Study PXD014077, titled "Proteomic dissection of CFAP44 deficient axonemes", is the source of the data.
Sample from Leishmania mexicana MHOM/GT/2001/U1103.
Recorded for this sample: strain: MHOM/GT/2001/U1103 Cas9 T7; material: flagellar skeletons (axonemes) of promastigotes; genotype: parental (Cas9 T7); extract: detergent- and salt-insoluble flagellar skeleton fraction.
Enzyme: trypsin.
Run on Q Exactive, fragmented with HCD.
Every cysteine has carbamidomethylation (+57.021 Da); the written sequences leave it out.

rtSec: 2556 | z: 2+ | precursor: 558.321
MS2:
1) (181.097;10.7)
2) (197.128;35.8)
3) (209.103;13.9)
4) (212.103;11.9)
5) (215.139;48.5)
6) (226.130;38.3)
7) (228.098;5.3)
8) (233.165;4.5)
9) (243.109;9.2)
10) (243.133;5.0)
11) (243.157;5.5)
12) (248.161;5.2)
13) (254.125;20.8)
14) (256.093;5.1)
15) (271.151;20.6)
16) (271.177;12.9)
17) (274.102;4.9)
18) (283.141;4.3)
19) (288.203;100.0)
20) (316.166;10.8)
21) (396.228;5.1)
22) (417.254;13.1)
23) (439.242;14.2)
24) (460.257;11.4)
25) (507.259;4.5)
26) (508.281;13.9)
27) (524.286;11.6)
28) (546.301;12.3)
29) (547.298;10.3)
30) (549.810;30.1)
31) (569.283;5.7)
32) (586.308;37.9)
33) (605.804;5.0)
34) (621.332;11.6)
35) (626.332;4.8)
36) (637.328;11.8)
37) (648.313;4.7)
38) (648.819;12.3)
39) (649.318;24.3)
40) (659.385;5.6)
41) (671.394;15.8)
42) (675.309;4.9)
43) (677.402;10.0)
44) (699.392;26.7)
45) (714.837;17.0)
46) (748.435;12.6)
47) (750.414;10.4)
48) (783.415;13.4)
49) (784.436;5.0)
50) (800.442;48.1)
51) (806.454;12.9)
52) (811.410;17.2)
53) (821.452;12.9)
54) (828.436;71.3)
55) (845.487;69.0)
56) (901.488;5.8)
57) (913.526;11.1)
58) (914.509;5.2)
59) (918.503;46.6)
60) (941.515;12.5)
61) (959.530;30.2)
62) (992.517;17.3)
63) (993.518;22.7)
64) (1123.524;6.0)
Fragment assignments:
288.203	y2+ +LR
677.402	y5+ +FLE
748.435	y6+ +A
845.487	y7+ +P
959.530	y8+ +N
271.151	b2+ +RN
439.242	b4+ +PA
586.308	b5+ +F
699.392	b6+ +L
828.436	b7+ +E
941.515	b8+ +L
271.177	y2-NH3+
659.385	y5-H2O+
254.125	b2-NH3+
569.283	b5-NH3+
811.410	b7-NH3+
243.157	a2+
671.394	a6+
800.442	a7+
913.526	a8+
549.810	p-NH3++
212.103	int NP
215.139	int LE-CO
243.133	int LE
283.141	int NPA
316.166	int PAF
Candidates: {"RNPAFLELR": "99%"}
Modified residues: none
Molecular formula: C50H82N16O13
Monoisotopic mass: 1114.6247 Da
Matched intensity: 58%
Backbone bonds with an ion: 8 of 8
Organism: Leishmania mexicana
Stretches of unproven order: none